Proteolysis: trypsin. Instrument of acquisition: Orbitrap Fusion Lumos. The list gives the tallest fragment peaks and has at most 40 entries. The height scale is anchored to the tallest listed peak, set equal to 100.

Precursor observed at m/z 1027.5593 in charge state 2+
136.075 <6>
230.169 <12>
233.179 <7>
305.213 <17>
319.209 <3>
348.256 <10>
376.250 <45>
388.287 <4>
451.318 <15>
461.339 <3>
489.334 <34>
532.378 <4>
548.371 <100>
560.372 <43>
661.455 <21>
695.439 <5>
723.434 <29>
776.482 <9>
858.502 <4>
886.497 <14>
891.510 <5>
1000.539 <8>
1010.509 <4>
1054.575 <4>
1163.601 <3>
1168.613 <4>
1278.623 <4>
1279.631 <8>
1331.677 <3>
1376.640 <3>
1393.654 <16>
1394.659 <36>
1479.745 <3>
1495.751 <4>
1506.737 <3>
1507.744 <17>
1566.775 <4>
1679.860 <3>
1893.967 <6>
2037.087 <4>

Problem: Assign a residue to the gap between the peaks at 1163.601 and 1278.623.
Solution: Peak-to-peak difference 115.022; matches aspartate (D), residue mass 115.027.

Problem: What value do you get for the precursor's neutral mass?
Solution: A neutral mass of 2053.104 Da follows from (m/z − 1.00728) × 2.

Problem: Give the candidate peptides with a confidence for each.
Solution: [TMTpro]-ALAYYNYDDLPK[TMTpro]
Reliability: near certain

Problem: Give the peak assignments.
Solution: immonium Y (136.075), tag ion (305.213), a1 (348.256), b1 (376.250), y1 (451.318), a2 (461.339), b2 (489.334), a3 (532.378), y2 (548.371), b3 (560.372), y3 (661.455), a4 (695.439), b4 (723.434), y4 (776.482), a5 (858.502), b5 (886.497), y5 (891.510), b6 (1000.539), y6 (1054.575), b7 (1163.601), y7 (1168.613), b8 (1278.623), y8 (1331.677), b9-NH3 (1376.640), b9 (1393.654), b10 (1506.737)